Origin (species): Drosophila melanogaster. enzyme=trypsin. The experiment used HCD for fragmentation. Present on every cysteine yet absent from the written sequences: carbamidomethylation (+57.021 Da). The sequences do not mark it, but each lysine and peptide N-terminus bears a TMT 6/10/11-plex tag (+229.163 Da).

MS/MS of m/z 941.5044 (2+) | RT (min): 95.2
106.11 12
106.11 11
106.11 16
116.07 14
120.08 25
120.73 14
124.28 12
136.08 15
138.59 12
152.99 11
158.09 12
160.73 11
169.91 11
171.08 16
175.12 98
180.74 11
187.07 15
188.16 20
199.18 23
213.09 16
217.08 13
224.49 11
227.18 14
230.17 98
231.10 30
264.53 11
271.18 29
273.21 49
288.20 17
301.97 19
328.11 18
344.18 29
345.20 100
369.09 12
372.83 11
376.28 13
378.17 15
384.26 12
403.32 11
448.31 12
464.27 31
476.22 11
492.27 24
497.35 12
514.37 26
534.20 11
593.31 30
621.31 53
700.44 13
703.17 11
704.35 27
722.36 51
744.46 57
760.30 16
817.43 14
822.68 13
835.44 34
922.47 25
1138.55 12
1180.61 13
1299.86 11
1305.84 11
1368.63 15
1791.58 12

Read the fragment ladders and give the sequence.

The neutral mass is 1880.994 Da for the 2+ precursor at m/z 941.5044.

y ladder as read from the C-terminus, with water plus a proton (19.018) as the base:
y1 175.12: +156.10 = R
y2 288.20: +113.08 = L/I
y4 514.37: +226.17 = a mass that would fit L/I + L/I
y6 744.46: +230.09 = tentatively E + T, or M + V, order unknown
Final y -> MH+: 1137.54 = a gap that this step does not resolve

b ladder, starting at 1.007 for a proton, read from the N-terminus:
b1 345.20: +344.19 = D with the terminal +229.16
b2 492.27: +147.07 = F
b3 621.31: +129.04 = E
b4 722.36: +101.05 = T
b5 835.44: +113.08 = L/I
b6 922.47: +87.03 = S
b8 1138.55: +216.08 = tentatively D + T, or E + S, order unknown
b10 1368.63: +230.08 = tentatively E + T, order unknown

The steps fix DFETLS{216.08}{230.08}{226.17}LR, where a mass stands for residues that they leave open. Each L may be isoleucine.

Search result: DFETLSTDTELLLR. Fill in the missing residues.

TD weighs 216.075, for the gap of 216.08.
TE weighs 230.090, for the gap of 230.08.
LL weighs 226.168, for the gap of 226.17.
Whole peptide: calculated 1880.993 Da, measured 1880.994.

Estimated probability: 99%
Ion assignments:
175.12  y1
288.20  y2
514.37  y4
744.46  y6
345.20  b1
492.27  b2
621.31  b3
722.36  b4
835.44  b5
922.47  b6
1138.55  b8
1368.63  b10
158.09  y1-17
271.18  y2-17
384.26  y3-17
497.35  y4-17
704.35  b4-18
817.43  b5-18
464.27  a2
593.31  a3
199.18  int. LL-28
213.09  int. ET-18
217.08  int. TD
227.18  int. LL
231.10  int. ET
344.18  int. ETL
378.17  int. FET
120.08  immonium F
230.17  tag ion